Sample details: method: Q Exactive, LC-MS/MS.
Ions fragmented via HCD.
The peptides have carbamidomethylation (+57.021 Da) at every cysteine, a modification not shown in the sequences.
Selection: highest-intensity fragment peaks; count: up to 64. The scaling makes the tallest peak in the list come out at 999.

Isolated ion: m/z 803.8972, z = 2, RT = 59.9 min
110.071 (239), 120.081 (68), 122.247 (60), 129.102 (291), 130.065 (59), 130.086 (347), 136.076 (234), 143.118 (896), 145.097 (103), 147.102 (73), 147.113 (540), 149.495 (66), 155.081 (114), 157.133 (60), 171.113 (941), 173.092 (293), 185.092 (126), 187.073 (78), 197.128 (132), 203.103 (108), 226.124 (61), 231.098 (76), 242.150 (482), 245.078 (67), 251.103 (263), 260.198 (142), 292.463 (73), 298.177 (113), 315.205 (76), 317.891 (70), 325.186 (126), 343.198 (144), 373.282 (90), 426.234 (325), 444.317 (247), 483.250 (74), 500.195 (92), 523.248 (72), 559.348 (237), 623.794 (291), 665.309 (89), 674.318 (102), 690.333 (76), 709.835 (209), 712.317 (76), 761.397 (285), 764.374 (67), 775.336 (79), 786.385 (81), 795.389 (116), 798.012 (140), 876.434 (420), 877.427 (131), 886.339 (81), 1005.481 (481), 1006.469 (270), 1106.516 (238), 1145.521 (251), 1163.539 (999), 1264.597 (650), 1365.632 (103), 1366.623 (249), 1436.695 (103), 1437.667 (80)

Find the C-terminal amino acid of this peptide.
K (lysine).

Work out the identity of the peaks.
  129.102 y1-H2O
  130.086 y1-NH3
  143.118 a2
  145.097 internal AT-CO
  147.113 y1
  155.081 internal AT-H2O
  171.113 b2
  173.092 internal AT
  185.092 internal TT-H2O
  187.073 internal DA
  203.103 internal TT
  231.098 internal TE
  242.150 b3
  245.078 internal ED
  260.198 y2
  315.205 a4
  325.186 b4-H2O
  343.198 b4
  373.282 y3
  426.234 b5-H2O
  444.317 y4
  483.250 b6-H2O
  559.348 y5
  623.794 y12-H2O^2+
  674.318 y13-H2O^2+
  709.835 y14-H2O^2+
  761.397 y7
  795.389 parent-NH3^2+
  876.434 y8
  1005.481 y9
  1106.516 y10
  1145.521 y11-H2O
  1163.539 y11
  1264.597 y12
  1365.632 y13
  1436.695 y14

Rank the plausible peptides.
1. GIATTGTEDSDDALLK (confidence 99%)

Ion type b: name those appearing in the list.
b2, b3 and b4.